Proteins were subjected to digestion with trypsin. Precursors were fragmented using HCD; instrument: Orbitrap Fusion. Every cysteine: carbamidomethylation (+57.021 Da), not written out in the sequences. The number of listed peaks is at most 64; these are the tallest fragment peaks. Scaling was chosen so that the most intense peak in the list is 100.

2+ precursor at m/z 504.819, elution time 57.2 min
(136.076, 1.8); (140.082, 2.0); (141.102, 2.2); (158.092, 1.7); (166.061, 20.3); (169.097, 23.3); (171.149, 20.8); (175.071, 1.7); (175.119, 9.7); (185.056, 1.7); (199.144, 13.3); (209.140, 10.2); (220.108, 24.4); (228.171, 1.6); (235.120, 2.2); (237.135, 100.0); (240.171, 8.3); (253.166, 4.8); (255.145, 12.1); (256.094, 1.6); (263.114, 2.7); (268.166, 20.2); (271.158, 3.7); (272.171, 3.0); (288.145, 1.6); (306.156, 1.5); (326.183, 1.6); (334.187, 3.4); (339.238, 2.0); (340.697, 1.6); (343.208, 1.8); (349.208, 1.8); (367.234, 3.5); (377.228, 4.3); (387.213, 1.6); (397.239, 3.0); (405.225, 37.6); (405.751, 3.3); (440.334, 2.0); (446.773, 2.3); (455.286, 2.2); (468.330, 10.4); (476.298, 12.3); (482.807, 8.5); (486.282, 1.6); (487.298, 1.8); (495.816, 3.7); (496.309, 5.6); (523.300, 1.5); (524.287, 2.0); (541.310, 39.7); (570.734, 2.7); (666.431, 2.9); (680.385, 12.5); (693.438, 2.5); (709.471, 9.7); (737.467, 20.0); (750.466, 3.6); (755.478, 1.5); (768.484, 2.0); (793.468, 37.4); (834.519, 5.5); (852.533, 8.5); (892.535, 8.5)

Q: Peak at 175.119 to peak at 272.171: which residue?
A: Observed 97.052, residue mass 97.053, matched to proline (P).

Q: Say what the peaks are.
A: 541.310 [y5]; 793.468 [y7-NH3]; 169.097 [internal AP]; 171.149 [a2]; 737.467 [b7]; 199.144 [b2]; 680.385 [y6-NH3]; 255.145 [y2-NH3]; 468.330 [b4]; 709.471 [a7]; 175.119 [y1]; 892.535 [y8-NH3]; 496.309 [parent-NH3++]; 834.519 [b8]; 271.158 [y5++]; 495.816 [parent-H2O++]; 405.751 [y7++]; 397.239 [y7-NH3++]; 272.171 [y2]; 666.431 [b6]; 446.773 [y8-NH3++]; 455.286 [y8++]; 141.102 [internal AP-CO]; 440.334 [a4]; 524.287 [y5-NH3]; 343.208 [y3]; 349.208 [y6++]; 158.092 [y1-NH3]; 326.183 [y3-NH3]; 340.697 [y6-NH3++]; 523.300 [y5-H2O]

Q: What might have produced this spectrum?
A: VVLRPTAPR (firm)